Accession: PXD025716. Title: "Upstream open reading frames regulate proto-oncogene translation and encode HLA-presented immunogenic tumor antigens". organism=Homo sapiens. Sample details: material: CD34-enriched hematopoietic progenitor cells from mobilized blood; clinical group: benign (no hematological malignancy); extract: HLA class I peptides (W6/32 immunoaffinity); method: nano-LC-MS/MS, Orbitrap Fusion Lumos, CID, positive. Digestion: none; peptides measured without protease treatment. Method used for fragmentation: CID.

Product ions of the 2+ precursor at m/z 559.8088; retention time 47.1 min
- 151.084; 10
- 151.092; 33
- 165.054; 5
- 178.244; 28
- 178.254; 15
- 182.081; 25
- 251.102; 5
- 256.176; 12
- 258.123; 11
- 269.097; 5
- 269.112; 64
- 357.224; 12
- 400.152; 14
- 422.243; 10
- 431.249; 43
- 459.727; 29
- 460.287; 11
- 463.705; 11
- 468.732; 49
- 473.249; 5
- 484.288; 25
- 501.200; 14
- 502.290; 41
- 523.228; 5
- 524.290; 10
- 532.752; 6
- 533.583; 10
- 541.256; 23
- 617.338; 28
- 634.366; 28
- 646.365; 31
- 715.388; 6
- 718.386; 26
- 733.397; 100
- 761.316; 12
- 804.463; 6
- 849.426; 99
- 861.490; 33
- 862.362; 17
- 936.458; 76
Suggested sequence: AWKSWTALR, 0.99
Mods: none
Chemical formula: C53H79N15O12
Mass error: -0.2 ppm
Matched intensity: 26%
Backbone bonds with an ion: 5 of 8
Protein match: Protein disulfide-isomerase TMX3 (TMX3, Q96JJ7)
Species: Homo sapiens
Neutral mass: 1117.603 Da
Fragment assignments:
- 151.084; 10 [none]
- 151.092; 33 [none]
- 165.054; 5 [none]
- 178.244; 28 [none]
- 178.254; 15 [none]
- 182.081; 25 [none]
- 251.102; 5 [none]
- 256.176; 12 [none]
- 258.123; 11 [b2]
- 269.097; 5 [none]
- 269.112; 64 [none]
- 357.224; 12 [none]
- 400.152; 14 [none]
- 422.243; 10 [y7-18(2+)]
- 431.249; 43 [y7(2+)]
- 459.727; 29 [none]
- 460.287; 11 [y4]
- 463.705; 11 [none]
- 468.732; 49 [none]
- 473.249; 5 [b4]
- 484.288; 25 [none]
- 501.200; 14 [none]
- 502.290; 41 [none]
- 523.228; 5 [none]
- 524.290; 10 [y8(2+)]
- 532.752; 6 [none]
- 533.583; 10 [none]
- 541.256; 23 [none]
- 617.338; 28 [none]
- 634.366; 28 [none]
- 646.365; 31 [y5]
- 715.388; 6 [y6-18]
- 718.386; 26 [none]
- 733.397; 100 [y6]
- 761.316; 12 [none]
- 804.463; 6 [none]
- 849.426; 99 [none]
- 861.490; 33 [y7]
- 862.362; 17 [none]
- 936.458; 76 [none]
Looks chimeric with: VRTPYTMSY/2 at m/z 559.27, with 182.081: y1; 256.176: b2; 269.112: y2; 357.224: b3; 400.152: y3; 501.200: y4; 617.338: b5; 718.386: b6; 761.316: y6; 849.426: b7; 862.362: y7; 936.458: b8